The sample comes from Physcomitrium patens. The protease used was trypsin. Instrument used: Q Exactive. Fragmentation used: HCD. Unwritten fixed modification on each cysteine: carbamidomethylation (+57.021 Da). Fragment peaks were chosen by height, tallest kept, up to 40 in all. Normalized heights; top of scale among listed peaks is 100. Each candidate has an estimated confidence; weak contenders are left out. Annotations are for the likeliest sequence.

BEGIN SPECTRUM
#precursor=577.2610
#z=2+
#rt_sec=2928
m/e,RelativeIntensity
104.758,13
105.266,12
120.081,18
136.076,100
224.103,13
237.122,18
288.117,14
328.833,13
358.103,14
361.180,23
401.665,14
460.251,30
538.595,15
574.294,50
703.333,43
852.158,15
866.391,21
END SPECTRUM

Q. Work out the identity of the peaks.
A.
m/z 361.18: y3
m/z 460.25: y4
m/z 574.29: y5
m/z 703.33: y6
m/z 866.39: y7
m/z 288.12: b3
m/z 136.08: Imm-Y

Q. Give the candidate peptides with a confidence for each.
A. EGTYENVEGR [0.99]

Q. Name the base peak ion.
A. m/z 136.076 represents Imm-Y, namely the immonium ion of tyrosine.